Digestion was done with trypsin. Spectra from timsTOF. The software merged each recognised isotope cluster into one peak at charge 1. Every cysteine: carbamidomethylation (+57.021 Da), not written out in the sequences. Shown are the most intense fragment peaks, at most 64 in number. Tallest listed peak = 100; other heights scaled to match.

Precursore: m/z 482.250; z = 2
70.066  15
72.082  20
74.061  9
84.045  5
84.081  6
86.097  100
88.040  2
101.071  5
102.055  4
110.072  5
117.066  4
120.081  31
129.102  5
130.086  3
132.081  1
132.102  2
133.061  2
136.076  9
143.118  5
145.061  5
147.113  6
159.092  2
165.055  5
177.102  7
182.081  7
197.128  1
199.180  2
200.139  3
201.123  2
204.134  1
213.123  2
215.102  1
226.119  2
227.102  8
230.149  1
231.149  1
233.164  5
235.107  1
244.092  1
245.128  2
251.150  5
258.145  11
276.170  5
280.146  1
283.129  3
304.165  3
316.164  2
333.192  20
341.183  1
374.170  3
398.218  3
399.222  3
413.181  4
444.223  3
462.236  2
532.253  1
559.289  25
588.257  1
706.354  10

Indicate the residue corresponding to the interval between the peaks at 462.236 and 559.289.
The peaks are 97.053 apart, matching proline (P) with residue mass 97.053.

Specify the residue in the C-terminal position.
Lysine, written K.

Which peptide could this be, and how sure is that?
SGLFPEWK, 99%

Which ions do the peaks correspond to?
70.066 (imm(P)); 84.045 (imm(E-H2O)); 84.081 (imm(K-NH3)); 86.097 (imm(L/I)); 102.055 (imm(E)); 117.066 (a(2)); 120.081 (imm(F)); 129.102 (y(1)-H2O); 130.086 (y(1)-NH3); 145.061 (b(2)); 147.113 (y(1)); 159.092 (imm(W)); 227.102 (PE internal); 230.149 (a(3)); 245.128 (FP internal); 258.145 (b(3)); 280.146 (y(4)++); 316.164 (y(2)-NH3); 333.192 (y(2)); 374.170 (FPE internal); 413.181 (PEW internal); 444.223 (y(3)-H2O); 462.236 (y(3)); 559.289 (y(4)); 706.354 (y(5))